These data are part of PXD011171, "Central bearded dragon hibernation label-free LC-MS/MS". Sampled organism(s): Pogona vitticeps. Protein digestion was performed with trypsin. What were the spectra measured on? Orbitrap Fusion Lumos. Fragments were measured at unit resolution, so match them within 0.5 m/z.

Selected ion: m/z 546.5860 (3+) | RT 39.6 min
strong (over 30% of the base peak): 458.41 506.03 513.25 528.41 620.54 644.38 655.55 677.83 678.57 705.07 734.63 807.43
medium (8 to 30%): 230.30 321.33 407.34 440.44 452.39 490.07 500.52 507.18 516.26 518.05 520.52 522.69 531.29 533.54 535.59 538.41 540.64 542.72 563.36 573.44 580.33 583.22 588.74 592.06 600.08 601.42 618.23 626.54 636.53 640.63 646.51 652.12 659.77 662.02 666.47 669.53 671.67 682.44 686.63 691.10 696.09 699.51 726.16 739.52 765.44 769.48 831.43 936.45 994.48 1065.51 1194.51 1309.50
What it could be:
* TKVDEEEYWHSSK	99%
Modifications: none | Calculated monoisotopic mass: 1636.7369 Da | Intensity explained: 36% | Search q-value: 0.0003 | Protein: Spermatogenesis-defective protein 39 homolog (VIPAS39, A0A6J0TR49) | Location: 4-16 | Organism: Pogona vitticeps | Precursor neutral mass: 1636.736 Da
Explained peaks: 230.30 -> b2; 321.33 -> y3; 407.34 -> b7-18^2; 458.41 -> y4; 513.25 -> y12^3; 533.54 -> y8^2; 540.64 -> prec-18^3; 573.44 -> b5; 644.38 -> y5; 646.51 -> y10-18^2; 655.55 -> y10^2; 705.07 -> y11^2; 807.43 -> y6; 831.43 -> b7; 936.45 -> y7; 994.48 -> b8; 1065.51 -> y8; 1194.51 -> y9; 1309.50 -> y10